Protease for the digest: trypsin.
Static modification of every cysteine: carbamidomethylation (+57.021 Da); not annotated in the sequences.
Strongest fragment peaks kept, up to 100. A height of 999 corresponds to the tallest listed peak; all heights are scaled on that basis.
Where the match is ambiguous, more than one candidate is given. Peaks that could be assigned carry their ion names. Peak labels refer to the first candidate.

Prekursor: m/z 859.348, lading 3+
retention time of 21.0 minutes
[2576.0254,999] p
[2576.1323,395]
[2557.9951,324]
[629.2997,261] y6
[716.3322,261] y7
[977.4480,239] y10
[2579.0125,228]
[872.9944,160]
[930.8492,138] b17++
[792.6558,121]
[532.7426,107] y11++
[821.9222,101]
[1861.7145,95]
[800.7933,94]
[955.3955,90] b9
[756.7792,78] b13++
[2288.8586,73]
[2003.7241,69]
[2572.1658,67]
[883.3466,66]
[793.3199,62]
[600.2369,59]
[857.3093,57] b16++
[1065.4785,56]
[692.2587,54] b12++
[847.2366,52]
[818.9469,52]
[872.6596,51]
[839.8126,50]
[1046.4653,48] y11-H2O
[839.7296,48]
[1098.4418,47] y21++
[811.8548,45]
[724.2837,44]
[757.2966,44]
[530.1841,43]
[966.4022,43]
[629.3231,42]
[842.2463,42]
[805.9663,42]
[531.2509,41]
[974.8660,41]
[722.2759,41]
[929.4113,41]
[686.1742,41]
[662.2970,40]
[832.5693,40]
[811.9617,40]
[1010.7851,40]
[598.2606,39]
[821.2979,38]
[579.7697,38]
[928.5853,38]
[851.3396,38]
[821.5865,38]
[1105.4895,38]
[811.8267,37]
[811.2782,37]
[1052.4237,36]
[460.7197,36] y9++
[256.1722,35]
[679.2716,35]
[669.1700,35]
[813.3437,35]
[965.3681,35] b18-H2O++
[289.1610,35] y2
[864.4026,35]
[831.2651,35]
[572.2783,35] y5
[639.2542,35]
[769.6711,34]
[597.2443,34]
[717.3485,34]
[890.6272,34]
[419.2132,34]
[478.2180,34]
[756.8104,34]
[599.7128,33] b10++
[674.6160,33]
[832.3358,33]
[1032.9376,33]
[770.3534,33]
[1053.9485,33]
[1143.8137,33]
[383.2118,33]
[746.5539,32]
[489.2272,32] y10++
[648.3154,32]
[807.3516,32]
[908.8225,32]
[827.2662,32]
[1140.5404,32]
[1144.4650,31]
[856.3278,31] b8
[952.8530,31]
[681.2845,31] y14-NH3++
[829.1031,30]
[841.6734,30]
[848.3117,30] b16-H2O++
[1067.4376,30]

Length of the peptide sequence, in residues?
24 amino acid residues.

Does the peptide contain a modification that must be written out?
Yes, report oxidation on M7 and phosphorylation on Y10.

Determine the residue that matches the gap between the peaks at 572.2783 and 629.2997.
With a residue mass of 57.0215, glycine (G) matches the gap of 57.0214.

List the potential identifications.
QDHPSSM[Oxidation]GVY[Phospho]GQESGGFSGPGENR
Match confidence: 99%
Next best: none in contention

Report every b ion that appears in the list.
b8, b9, b10, b12, b13, b16 and b17.

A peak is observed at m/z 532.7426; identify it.
m/z 532.7426 is identified as y11++, representing the last 11 residues (SGGFSGPGENR), charge 2+.

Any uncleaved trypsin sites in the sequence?
None.